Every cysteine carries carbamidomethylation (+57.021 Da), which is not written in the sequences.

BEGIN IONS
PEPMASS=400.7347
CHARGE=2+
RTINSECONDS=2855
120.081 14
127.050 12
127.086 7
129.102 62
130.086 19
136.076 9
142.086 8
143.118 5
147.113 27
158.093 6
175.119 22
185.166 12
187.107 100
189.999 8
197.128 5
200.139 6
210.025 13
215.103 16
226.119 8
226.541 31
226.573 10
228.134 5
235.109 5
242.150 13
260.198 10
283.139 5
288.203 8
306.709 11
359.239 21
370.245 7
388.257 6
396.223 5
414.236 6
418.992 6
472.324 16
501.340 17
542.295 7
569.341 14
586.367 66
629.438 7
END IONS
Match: DVNLALR
Match confidence: 99%
Modified residues: none
Elemental formula: C34H61N11O11
Precursor mass error: -0.4 ppm
Intensity explained: 44%
Backbone bonds with an ion: 5 of 6
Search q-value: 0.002
Termini: one end was not made by the enzyme
Order taken from the database: D1-V2
Peak annotations:
158.093  y1-NH3
175.119  y1
187.107  a2
200.139  internal NL-CO
215.103  b2
228.134  internal NL
288.203  y2
359.239  y3
472.324  y4
569.341  y5-NH3
586.367  y5

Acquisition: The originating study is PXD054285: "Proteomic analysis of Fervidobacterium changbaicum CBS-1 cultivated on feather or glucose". Origin (species): Fervidobacterium changbaicum. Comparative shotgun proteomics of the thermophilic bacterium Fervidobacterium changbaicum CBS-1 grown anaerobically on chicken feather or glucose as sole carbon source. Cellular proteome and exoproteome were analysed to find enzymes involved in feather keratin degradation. Sample conditions: strain: CBS-1; genome: CP026721. The protease here was trypsin. Instrument | Orbitrap Exploris 480.